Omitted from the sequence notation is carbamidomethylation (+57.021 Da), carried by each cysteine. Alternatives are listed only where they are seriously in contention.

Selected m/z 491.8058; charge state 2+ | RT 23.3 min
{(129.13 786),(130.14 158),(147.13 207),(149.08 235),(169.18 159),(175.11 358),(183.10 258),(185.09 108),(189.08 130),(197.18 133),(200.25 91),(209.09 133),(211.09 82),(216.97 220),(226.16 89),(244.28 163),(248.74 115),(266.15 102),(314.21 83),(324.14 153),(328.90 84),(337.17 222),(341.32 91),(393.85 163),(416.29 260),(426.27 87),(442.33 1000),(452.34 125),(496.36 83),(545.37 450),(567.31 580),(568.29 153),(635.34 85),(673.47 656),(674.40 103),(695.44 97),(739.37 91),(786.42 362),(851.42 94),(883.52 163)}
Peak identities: 175.11 is y1+ +R; 416.29 is y4+ +AVA; 545.37 is y5+ +E; 673.47 is y6+ +K; 337.17 is y6++; 786.42 is y7+ +L; 393.85 is y7++; 883.52 is y8+ +P; 442.33 is y8++; 197.18 is b2+ +VP; 567.31 is b5+ +LKE; 169.18 is a2+; 568.29 is b5+ iso1; 674.40 is y6+ iso1
ID: VPLKEAVAR (0.99)
Chemical formula: C44H79N13O12
Monoisotopic mass: 981.5971 Da
Precursor error: -0.1 ppm
Protein: NTP pyrophosphohydrolase including oxidative damage repair enzymes (MSMEI_3655, I7G3I3)
Species: Mycolicibacterium smegmatis
Measured neutral mass: 981.597 Da
Order not fixed by the main ion series: A6-A8

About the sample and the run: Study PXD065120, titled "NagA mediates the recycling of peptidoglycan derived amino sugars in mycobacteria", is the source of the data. The sample under study is from Mycolicibacterium smegmatis. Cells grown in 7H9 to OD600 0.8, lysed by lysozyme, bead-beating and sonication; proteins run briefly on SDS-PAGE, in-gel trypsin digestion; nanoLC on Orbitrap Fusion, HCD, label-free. Digest: trypsin. Note that the instrument was Orbitrap Fusion. Fragment tolerance: 0.5 m/z.